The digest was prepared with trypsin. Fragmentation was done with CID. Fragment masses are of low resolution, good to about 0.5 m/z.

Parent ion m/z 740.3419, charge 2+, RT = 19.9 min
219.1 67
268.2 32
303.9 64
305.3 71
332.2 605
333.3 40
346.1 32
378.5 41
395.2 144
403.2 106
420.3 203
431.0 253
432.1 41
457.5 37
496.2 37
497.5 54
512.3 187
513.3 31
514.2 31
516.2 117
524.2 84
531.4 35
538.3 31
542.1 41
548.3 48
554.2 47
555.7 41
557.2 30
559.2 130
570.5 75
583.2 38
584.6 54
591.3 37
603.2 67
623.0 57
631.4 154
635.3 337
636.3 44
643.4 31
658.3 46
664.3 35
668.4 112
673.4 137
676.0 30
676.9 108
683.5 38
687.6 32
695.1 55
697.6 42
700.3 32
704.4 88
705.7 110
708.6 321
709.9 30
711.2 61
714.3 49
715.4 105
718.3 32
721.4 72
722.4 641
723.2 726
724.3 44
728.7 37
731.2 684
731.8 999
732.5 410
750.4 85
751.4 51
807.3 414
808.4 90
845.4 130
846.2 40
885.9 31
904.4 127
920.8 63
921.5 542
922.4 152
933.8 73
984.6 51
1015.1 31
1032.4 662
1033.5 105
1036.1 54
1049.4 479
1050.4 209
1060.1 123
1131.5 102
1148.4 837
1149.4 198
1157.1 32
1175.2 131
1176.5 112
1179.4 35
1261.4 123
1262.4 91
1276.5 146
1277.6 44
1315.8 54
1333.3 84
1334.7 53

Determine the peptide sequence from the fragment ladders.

A neutral mass of 1478.669 Da follows from the precursor at m/z 740.3419 with charge 2+.

y series, read from the C-terminus, starting from water plus a proton (19.018):
y? 305.3: +286.3 = a stretch that the mass alone does not identify
y? 420.3: +115.0 = D
y? 548.3: +128.0 = K/Q
y? 635.3: +87.0 = S
y? 750.4: +115.1 = D
y? 807.3: +56.9 = G
y? 921.5: +114.2 = N
y? 1049.4: +127.9 = K/Q
y? 1148.4: +99.0 = V
y? 1261.4: +113.0 = L/I
From the final y ion to the full peptide (MH+): 218.3 = a gap consistent with A + F, or A + M(+15.99), or C + D, or M + S

b ladder (N-terminus first), start = proton (1.007):
b2 219.1: +218.1 = a gap consistent with A + F, or A + M(+15.99), or C + D, or M + S
b3 332.2: +113.1 = L/I
b4 431.0: +98.8 = V
b5 559.2: +128.2 = K/Q
b6 673.4: +114.2 = N
b8 845.4: +172.0 = a gap consistent with A + T, or D + G
b? 1276.5: +431.1 = a stretch that the mass alone does not identify
b? 1333.3: +56.8 = G
Subtract the last b ion from the whole peptide (MH+, less water): 128.4 = K/Q

Given the precursor mass, the b ion at 1276.5 and the y ion at 305.3 break bonds that are 101.1 apart: T

Putting the steps together: [218.1]LV(K/Q)NGDS(K/Q)DTG(K/Q). This is not a full sequence. Each L may be isoleucine.

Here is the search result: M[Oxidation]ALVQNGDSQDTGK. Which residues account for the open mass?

- M[Oxidation]A: calculated 218.073, observed 218.1
Whole peptide: calculated 1478.667 Da, measured 1478.669.

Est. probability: 0.99
Ions assigned: y11 1148.4; precursor-H2O++ 731.2; b3 332.2; y9 921.5; y10 1049.4; y8 807.3; y6 635.3; b4 431.0; y10 iso1 1050.4; y4 420.3; y11 iso1 1149.4; y12++ 631.4; y9 iso1 922.4; b12 1276.5; y8-H2O++ 395.2; b6 673.4; b5 559.2; b8 845.4; y9-NH3 or a9 904.4; y12 1261.4; a4 or y4-NH3 403.2; y11-NH3 1131.5; y12 iso1 1262.4; y8 iso1 808.4; y7 750.4; b13 1333.3; y3 305.3; b2 219.1; y7 iso1 751.4; y5 548.3; y6 iso1 636.3; b12 iso1 1277.6; b4 iso1 432.1; b5-NH3 542.1; b8 iso1 846.2